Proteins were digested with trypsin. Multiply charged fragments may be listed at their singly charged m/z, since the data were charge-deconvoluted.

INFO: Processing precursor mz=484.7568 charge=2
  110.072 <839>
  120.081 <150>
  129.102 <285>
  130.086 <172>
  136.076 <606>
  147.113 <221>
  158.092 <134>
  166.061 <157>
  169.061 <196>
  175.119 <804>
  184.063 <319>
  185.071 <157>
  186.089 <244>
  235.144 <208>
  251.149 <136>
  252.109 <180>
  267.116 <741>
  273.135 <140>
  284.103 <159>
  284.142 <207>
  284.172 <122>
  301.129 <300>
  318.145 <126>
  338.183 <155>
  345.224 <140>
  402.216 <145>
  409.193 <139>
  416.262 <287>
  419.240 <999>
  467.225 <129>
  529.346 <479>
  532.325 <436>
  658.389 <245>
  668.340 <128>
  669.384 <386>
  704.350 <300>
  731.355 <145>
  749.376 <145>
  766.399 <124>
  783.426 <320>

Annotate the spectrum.
y1 at 175.119 | y3 at 419.240 | y4 at 532.325 | y5 at 669.384 | y6 at 783.426 | b2 at 186.089 | y3-NH3 at 402.216 | y6-NH3 at 766.399 | b2-NH3 at 169.061 | a2 at 158.092 | internal-HL at 251.149 | internal-NH at 252.109 | immonium H at 110.072 | immonium F at 120.081

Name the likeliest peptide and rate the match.
GQNHLPFR 0.99

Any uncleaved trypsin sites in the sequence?
No site was missed.

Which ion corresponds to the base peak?
The ion observed at m/z 419.240 is y3. It represents the last 3 residues (PFR), charge 1+.